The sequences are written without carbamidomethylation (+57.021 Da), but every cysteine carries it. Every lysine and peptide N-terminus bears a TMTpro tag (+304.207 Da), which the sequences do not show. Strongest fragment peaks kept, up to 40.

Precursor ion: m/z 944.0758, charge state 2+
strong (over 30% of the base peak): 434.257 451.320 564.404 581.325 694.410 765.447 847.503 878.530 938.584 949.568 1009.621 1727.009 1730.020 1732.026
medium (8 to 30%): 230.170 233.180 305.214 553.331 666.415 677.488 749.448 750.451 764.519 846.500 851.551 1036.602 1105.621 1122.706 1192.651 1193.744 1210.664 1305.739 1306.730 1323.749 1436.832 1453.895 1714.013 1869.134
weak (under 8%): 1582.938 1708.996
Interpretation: EFLALASSSLLK (0.99)
Mods: only the fixed ones
Molecular formula: C75[13C]14H149N15[15N]4O24
Precursor error: -0.2 ppm
Matched intensity: 72%
Backbone bonds with an ion: 11 of 11
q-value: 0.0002
Protein: Nck-associated protein 1 (Nckap1, P55161)
Protein positions: 1057-1068
Order taken from the database: none
What each peak is: 305.21 intact tag, 434.26 b1, 451.32 y1, 553.33 a2, 564.40 y2, 581.33 b2, 666.42 a3, 677.49 y3, 694.41 b3, 764.52 y4, 765.45 b4, 851.55 y5, 878.53 b5, 938.58 y6, 949.57 b6, 1009.62 y7, 1036.60 b7, 1105.62 b8-H2O, 1122.71 y8, 1192.65 b9-H2O, 1193.74 y9, 1210.66 b9, 1305.74 b10-H2O, 1323.75 b10, 1436.83 b11, 1453.90 y11

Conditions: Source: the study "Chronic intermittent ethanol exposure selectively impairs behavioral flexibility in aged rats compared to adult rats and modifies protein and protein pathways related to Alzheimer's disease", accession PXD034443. The specimen is from Rattus norvegicus. The sample: material: hippocampus; time: young adult (8 weeks old at start); tmt mix: ethanol gavage and water gavage rats; fraction: 22. Digestion of the proteins employed trypsin. The mass spectrometer was Q Exactive HF.